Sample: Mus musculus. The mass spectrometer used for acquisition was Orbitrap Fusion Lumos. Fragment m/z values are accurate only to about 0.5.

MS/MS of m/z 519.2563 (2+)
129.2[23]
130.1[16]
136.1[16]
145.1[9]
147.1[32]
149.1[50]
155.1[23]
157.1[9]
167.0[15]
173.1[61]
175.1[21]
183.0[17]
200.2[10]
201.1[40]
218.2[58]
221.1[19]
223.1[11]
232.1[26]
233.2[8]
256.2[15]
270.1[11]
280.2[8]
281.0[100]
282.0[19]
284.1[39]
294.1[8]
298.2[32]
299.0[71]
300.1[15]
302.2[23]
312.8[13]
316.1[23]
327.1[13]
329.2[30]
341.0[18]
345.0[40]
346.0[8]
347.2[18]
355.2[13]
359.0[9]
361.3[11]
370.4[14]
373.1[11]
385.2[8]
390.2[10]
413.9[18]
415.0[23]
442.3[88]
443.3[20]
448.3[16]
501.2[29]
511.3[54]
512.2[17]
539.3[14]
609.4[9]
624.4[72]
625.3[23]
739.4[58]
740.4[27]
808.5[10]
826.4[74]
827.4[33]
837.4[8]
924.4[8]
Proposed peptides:
1) LSDIS[+79.9663]PIGR (prob. 99%)
Modified residues: phosphorylation on S5
Formula: C41H73N12O17P
Calculated mass: 1036.4954 Da
Error: +2.5 ppm
From protein: Kinesin-like protein KIF1B (Kif1b, Q60575)
Residues: 1609-1617
Taxon: Mus musculus
Neutral mass: 1036.498 Da
Residues the ladder does not order: none
Ions assigned:
- y1-H2O, 157.1
- a2, 173.1
- y1, 175.1
- b2-H2O, 183.0
- b2, 201.1
- y2, 232.1
- y6-H3PO4^2, 312.8
- b3, 316.1
- y3, 345.0
- y8-H3PO4^2, 413.9
- y4, 442.3
- y4+i, 443.3
- y5-H3PO4, 511.3
- y5-H3PO4+i, 512.2
- y5, 609.4
- y6-H3PO4, 624.4
- y6-H3PO4+i, 625.3
- y7-H3PO4, 739.4
- y7-H3PO4+i, 740.4
- y8-H3PO4, 826.4
- y8-H3PO4+i, 827.4
- y7, 837.4
- y8, 924.4